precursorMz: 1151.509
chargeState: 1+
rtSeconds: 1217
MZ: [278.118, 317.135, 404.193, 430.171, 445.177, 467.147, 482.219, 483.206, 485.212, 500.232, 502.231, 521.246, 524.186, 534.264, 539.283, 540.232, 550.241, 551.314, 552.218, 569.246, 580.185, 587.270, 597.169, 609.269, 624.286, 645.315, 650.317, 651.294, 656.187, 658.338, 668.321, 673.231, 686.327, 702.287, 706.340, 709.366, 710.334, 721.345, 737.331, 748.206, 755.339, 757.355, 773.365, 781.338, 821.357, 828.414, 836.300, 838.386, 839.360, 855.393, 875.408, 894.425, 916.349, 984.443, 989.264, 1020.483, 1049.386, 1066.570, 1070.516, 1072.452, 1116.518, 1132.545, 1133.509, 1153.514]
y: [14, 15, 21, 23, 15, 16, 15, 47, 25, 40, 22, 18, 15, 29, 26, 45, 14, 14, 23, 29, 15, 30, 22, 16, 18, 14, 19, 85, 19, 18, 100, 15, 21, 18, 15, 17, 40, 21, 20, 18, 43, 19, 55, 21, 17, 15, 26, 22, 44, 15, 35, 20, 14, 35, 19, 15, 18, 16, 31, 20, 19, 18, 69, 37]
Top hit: QEIESVSTQM - 98%
Modifications: none
Calculated mass: 1150.5176 Da
Bonds covered: 7 of 9
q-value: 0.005
From protein: Transmembrane protein 209 (TMEM209, Q96SK2)
Protein positions: 353-362
Taxon: Homo sapiens
Measured neutral mass: 1150.502 Da
Residues the ladder does not order: Q1-E2, Q9-M10
Peak annotations: 278.12 (y2); 500.23 (b4); 569.25 (b5-H2O); 587.27 (b5); 658.34 (a6); 668.32 (b6-H2O); 686.33 (b6); 755.34 (b7-H2O); 773.37 (b7); 781.34 (y7); 894.43 (y8); 984.44 (b9-H2O); 1133.51 (precursor-H2O)

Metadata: The biological source of the sample is Homo sapiens. Pleural effusion cells lysed; HLA class I complexes immunoprecipitated with W6/32 on Protein A resin, eluted with 10% acetic acid, filtered through a 5 kDa cutoff; Evosep One Whisper 20 SPD, timsTOF Pro 2 DDA with iRT peptides. Peptides analyzed as is, no protease digest. Measurements were performed with Bruker Daltonics timsTOF series as the instrument.